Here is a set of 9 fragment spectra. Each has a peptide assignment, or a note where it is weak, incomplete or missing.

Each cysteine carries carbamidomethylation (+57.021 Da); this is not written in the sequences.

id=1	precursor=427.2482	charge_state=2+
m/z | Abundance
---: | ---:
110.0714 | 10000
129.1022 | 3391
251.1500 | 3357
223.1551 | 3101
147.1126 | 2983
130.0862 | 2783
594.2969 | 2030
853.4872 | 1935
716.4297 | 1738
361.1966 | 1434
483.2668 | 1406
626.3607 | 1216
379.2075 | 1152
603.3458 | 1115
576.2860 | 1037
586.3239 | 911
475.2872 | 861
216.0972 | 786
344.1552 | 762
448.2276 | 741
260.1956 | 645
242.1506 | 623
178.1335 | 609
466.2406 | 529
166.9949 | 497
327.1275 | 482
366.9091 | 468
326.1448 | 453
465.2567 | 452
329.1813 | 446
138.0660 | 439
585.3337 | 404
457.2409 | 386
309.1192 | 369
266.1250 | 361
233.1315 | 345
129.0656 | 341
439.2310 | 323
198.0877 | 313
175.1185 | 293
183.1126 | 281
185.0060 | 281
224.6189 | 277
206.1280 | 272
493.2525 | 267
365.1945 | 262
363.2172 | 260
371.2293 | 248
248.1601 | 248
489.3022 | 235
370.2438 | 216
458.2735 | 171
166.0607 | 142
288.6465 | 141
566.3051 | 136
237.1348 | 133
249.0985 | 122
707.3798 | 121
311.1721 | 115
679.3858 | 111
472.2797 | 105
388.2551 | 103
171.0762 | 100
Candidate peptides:
* HLQSQIK: 0.90
Cleavages seen: 6 of 6; Neutral mass: 852.482 Da
Peak labels:
| m/z | ion |
|---|---|
| 110.0714 | H immonium |
| 129.1022 | y(1)-18 |
| 130.0862 | y(1)-17 |
| 147.1126 | y(1) |
| 198.0877 | internal QS-18 |
| 216.0972 | internal QS |
| 223.1551 | a(2) |
| 224.6189 | b(4)-18(2+) |
| 242.1506 | internal LQ |
| 251.1500 | b(2) |
| 260.1956 | y(2) |
| 288.6465 | b(5)-18(2+) |
| 311.1721 | internal LQS-18 |
| 326.1448 | internal QSQ-18 |
| 329.1813 | internal LQS |
| 344.1552 | internal QSQ |
| 361.1966 | b(3)-18 |
| 370.2438 | y(3)-18 |
| 371.2293 | y(3)-17 |
| 379.2075 | b(3) |
| 388.2551 | y(3) |
| 448.2276 | b(4)-18 |
| 457.2409 | internal LQSQ |
| 466.2406 | b(4) |
| 475.2872 | y(4) |
| 566.3051 | a(5) |
| 576.2860 | b(5)-18 |
| 585.3337 | y(5)-18 |
| 586.3239 | y(5)-17 |
| 594.2969 | b(5) |
| 603.3458 | y(5) |
| 679.3858 | a(6) |
| 707.3798 | b(6) |
| 716.4297 | y(6) |
| 853.4872 | precursor |

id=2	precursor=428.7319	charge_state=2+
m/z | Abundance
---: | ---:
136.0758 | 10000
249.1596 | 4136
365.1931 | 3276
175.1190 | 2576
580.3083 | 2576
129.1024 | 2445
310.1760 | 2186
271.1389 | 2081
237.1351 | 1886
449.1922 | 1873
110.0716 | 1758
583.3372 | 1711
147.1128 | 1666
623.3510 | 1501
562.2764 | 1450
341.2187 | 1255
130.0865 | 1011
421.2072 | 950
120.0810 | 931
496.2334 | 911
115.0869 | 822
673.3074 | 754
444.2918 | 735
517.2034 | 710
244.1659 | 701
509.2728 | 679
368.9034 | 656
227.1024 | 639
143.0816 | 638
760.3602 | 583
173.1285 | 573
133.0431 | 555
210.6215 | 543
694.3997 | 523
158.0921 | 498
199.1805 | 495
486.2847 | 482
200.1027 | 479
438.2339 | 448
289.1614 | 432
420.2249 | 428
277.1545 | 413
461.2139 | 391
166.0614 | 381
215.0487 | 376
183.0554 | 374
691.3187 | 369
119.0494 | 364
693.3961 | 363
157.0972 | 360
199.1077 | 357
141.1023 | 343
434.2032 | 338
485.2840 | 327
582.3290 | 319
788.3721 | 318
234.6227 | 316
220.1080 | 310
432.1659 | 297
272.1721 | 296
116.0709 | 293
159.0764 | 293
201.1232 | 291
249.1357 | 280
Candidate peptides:
* YIAAQYK: 0.95
Cleavages seen: 6 of 6; Neutral mass: 855.449 Da
Peak labels:
| m/z | ion |
|---|---|
| 129.1024 | y(1)-18 |
| 130.0865 | y(1)-17 |
| 136.0758 | Y immonium |
| 147.1128 | y(1) |
| 249.1596 | a(2) |
| 271.1389 | internal AAQ |
| 277.1545 | b(2) |
| 310.1760 | y(2) |
| 420.2249 | y(3)-18 |
| 421.2072 | y(3)-17 |
| 434.2032 | internal AAQY |
| 438.2339 | y(3) |
| 509.2728 | y(4) |
| 580.3083 | y(5) |
| 693.3961 | y(6) |

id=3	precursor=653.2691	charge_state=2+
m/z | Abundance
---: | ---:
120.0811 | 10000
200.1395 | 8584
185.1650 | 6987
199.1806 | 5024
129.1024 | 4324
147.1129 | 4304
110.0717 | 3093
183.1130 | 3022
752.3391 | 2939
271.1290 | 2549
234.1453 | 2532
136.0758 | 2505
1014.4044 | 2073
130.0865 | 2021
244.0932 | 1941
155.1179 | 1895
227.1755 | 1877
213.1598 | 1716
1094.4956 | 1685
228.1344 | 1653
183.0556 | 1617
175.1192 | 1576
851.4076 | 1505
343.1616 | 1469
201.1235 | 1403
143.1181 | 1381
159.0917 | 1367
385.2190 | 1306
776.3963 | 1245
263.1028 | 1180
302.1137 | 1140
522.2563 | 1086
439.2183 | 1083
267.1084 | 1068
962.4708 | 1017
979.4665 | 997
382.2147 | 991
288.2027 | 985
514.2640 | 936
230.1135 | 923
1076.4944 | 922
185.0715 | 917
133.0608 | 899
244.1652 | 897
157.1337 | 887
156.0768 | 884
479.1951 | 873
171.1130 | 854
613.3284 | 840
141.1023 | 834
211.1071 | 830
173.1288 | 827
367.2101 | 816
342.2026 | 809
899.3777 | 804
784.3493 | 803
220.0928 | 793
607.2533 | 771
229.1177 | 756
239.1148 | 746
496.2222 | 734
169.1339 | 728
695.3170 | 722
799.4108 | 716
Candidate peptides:
* NLDDFDM(+15.99)YEK: 0.50
Neutral mass: 1304.524 Da
Peak labels:
| m/z | ion |
|---|---|
| 120.0811 | F immonium |
| 129.1024 | y(1)-18 |
| 130.0865 | y(1)-17 |
| 136.0758 | Y immonium |
| 147.1129 | y(1) |
| 200.1395 | a(2) |
| 211.1071 | b(2)-17 |
| 228.1344 | b(2) |
| 343.1616 | b(3) |
| 439.2183 | y(3) |
| 522.2563 | y(4)-64 |
| 784.3493 | y(6)-64 |
| 899.3777 | y(7)-64 |
| 1014.4044 | y(8)-64 |

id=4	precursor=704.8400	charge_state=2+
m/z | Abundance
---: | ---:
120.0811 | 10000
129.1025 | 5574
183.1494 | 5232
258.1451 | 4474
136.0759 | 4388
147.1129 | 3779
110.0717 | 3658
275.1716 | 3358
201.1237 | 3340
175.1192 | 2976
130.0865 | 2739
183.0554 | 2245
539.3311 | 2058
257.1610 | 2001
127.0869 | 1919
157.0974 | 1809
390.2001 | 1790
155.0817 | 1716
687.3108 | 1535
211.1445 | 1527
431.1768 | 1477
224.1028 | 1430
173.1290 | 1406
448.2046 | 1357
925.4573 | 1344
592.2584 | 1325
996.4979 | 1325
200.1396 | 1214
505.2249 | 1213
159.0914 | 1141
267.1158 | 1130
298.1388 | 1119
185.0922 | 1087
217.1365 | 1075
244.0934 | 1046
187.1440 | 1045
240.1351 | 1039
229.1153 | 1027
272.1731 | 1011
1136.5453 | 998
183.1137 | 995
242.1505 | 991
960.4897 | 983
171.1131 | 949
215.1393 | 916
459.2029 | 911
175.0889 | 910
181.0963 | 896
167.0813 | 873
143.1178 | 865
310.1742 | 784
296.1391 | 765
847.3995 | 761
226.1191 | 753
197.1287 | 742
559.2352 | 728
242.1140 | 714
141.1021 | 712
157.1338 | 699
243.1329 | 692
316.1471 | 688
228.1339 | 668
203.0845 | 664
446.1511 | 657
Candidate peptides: none found
Neutral mass: 1407.665 Da

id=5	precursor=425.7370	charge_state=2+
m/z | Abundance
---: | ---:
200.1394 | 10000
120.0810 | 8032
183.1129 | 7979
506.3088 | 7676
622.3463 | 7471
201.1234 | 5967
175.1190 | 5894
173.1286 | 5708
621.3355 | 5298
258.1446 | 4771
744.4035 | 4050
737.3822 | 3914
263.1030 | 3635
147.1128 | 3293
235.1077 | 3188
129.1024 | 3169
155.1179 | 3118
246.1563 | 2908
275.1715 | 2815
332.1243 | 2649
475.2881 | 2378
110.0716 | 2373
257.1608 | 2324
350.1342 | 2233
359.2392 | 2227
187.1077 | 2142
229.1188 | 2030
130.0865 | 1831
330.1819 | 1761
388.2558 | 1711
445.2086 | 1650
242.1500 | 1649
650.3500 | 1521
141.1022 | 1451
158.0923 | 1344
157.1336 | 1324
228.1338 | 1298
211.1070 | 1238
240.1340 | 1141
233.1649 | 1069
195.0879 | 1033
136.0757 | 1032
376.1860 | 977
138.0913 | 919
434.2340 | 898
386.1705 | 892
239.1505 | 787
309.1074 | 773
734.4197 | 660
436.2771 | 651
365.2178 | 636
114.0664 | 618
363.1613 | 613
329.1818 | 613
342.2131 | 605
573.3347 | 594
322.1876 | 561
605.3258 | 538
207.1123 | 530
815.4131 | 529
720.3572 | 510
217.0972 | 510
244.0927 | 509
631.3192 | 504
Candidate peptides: unidentified
Neutral mass: 849.459 Da

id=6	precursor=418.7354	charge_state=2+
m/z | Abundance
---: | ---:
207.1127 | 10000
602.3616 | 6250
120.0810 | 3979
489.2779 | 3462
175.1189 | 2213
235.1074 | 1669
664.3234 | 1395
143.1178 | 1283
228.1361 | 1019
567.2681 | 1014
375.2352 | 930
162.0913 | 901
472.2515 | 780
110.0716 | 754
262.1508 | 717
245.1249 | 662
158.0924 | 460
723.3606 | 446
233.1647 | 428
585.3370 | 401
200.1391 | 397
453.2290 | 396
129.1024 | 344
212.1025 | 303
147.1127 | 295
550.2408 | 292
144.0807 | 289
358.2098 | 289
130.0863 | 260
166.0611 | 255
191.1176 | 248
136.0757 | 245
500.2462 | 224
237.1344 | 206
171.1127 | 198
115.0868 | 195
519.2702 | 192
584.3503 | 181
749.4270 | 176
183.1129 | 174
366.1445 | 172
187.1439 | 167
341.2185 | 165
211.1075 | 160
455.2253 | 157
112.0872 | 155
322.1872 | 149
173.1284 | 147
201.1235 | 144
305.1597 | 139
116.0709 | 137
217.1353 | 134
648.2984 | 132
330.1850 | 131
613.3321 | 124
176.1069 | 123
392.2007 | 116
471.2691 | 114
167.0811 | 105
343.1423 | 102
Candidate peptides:
* SFLNLSR: 0.60
* SFINLSR: 0.35
Neutral mass: 835.456 Da
Peak labels (first sequence):
| m/z | ion |
|---|---|
| 112.0872 | R-17 immonium |
| 120.0810 | F immonium |
| 158.0924 | y(1)-17 |
| 173.1284 | internal LS-28 |
| 175.1189 | y(1) |
| 183.1129 | internal LS-18 |
| 200.1391 | internal LN-28 |
| 201.1235 | internal LS |
| 207.1127 | a(2) |
| 228.1361 | internal LN |
| 235.1074 | b(2) |
| 245.1249 | y(2)-17 |
| 262.1508 | y(2) |
| 330.1850 | b(3)-18 |
| 341.2185 | internal LNL |
| 358.2098 | y(3)-17 |
| 375.2352 | y(3) |
| 471.2691 | y(4)-18 |
| 472.2515 | y(4)-17 |
| 489.2779 | y(4) |
| 584.3503 | y(5)-18 |
| 585.3370 | y(5)-17 |
| 602.3616 | y(5) |
| 749.4270 | y(6) |

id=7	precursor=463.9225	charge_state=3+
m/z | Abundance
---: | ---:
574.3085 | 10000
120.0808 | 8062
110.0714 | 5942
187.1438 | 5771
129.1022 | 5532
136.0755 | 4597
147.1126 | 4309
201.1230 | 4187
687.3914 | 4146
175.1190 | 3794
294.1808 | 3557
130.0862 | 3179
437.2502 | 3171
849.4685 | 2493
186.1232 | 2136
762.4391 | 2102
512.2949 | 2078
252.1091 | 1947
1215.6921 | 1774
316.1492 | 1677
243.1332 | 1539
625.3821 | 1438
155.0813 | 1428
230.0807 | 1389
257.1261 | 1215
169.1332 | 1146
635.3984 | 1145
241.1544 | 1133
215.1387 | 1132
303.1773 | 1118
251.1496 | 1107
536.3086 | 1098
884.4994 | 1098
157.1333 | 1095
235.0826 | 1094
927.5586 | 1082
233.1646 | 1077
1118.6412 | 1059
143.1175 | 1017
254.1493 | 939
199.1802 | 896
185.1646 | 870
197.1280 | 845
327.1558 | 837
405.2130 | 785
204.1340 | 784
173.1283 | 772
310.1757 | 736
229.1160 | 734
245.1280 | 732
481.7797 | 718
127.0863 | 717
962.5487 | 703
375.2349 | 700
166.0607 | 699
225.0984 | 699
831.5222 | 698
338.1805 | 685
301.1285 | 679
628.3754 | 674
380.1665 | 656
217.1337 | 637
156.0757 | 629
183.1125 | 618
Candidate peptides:
* TINHQFILEFK: 0.75
Neutral mass: 1388.746 Da
Peak labels:
| m/z | ion |
|---|---|
| 110.0714 | H immonium |
| 120.0808 | F immonium |
| 129.1022 | y(1)-18 |
| 130.0862 | y(1)-17 |
| 147.1126 | y(1) |
| 187.1438 | a(2) |
| 197.1280 | b(2)-18 |
| 215.1387 | b(2) |
| 294.1808 | y(2) |
| 380.1665 | internal NHQ |
| 405.2130 | y(3)-18 |
| 536.3086 | y(4) |

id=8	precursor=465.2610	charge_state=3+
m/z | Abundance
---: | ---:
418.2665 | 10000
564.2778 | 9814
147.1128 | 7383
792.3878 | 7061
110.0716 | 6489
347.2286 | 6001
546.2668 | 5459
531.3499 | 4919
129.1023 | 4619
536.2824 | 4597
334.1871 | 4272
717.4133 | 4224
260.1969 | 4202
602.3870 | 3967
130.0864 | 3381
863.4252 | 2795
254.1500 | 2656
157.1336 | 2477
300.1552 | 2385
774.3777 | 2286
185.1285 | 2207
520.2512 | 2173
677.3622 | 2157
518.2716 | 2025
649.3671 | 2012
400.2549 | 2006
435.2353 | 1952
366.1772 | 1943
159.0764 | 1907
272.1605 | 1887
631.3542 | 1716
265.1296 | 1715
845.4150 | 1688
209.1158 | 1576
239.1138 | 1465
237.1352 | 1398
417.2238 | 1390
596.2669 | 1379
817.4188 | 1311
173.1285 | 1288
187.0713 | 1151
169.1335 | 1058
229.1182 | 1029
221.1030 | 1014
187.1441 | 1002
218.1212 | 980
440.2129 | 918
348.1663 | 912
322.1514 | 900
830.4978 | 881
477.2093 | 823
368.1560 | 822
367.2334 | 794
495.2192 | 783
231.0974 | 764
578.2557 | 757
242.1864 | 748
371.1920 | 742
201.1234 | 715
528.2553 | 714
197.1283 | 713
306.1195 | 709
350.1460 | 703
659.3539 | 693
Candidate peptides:
* PVHTELDALASLK: 0.90
Cleavages seen: 11 of 12; Neutral mass: 1392.761 Da
Peak labels:
| m/z | ion |
|---|---|
| 110.0716 | H immonium |
| 129.1023 | y(1)-18 |
| 130.0864 | y(1)-17 |
| 147.1128 | y(1) |
| 157.1336 | internal AL-28 |
| 159.0764 | internal AS |
| 169.1335 | a(2) |
| 185.1285 | internal AL |
| 187.0713 | internal DA |
| 197.1283 | b(2) |
| 201.1234 | y(4)-17(2+) |
| 209.1158 | b(4)-18(2+) |
| 218.1212 | b(4)(2+) |
| 221.1030 | internal HT-18 |
| 229.1182 | internal LD |
| 231.0974 | internal TE |
| 237.1352 | internal VH |
| 239.1138 | internal HT |
| 242.1864 | y(2)-18 |
| 254.1500 | internal LAS-18 |
| 260.1969 | y(2) |
| 272.1605 | internal LAS |
| 300.1552 | internal LDA |
| 334.1871 | b(3) |
| 347.2286 | y(3) |
| 350.1460 | internal HTE-18 |
| 368.1560 | internal HTE |
| 371.1920 | internal DALA |
| 400.2549 | y(4)-18 |
| 417.2238 | b(4)-18 |
| 418.2665 | y(4) |
| 435.2353 | b(4) |
| 531.3499 | y(5) |
| 536.2824 | a(5) |
| 546.2668 | b(5)-18 |
| 564.2778 | b(5) |
| 602.3870 | y(6) |
| 649.3671 | a(6) |
| 659.3539 | b(6)-18 |
| 677.3622 | b(6) |
| 717.4133 | y(7) |
| 774.3777 | b(7)-18 |
| 792.3878 | b(7) |
| 830.4978 | y(8) |
| 845.4150 | b(8)-18 |
| 863.4252 | b(8) |

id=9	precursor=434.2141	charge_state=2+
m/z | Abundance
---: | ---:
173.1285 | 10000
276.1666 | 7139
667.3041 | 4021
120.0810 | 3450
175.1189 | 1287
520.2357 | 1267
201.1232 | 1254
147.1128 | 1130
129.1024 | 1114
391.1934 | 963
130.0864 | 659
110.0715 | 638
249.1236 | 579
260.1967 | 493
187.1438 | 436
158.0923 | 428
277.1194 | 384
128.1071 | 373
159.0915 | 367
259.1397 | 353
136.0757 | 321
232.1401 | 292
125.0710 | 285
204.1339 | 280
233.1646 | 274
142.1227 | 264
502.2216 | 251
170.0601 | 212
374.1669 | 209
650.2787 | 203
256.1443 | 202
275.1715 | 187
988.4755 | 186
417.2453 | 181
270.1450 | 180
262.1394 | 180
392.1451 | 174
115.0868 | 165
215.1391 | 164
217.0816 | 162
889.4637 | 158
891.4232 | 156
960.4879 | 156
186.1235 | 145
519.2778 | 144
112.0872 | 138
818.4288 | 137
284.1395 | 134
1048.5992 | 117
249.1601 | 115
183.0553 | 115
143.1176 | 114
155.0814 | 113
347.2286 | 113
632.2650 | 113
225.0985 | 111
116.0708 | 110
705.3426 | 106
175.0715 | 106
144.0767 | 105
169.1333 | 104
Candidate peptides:
* SLFEDTR: 0.85
Cleavages seen: 5 of 6; Neutral mass: 866.414 Da
Peak labels:
| m/z | ion |
|---|---|
| 112.0872 | R-17 immonium |
| 120.0810 | F immonium |
| 158.0923 | y(1)-17 |
| 173.1285 | a(2) |
| 175.1189 | y(1) |
| 201.1232 | b(2) |
| 217.0816 | internal DT |
| 249.1236 | internal FE-28 |
| 259.1397 | y(2)-17 |
| 276.1666 | y(2) |
| 277.1194 | internal FE |
| 374.1669 | y(3)-17 |
| 391.1934 | y(3) |
| 392.1451 | internal FED |
| 502.2216 | y(4)-18 |
| 520.2357 | y(4) |
| 650.2787 | y(5)-17 |
| 667.3041 | y(5) |

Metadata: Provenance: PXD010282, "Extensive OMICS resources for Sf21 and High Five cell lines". The study covers Spodoptera frugiperda and Trichoplusia ni. For digestion, trypsin was used. Charge deconvolution was applied to those fragments whose charge was readable.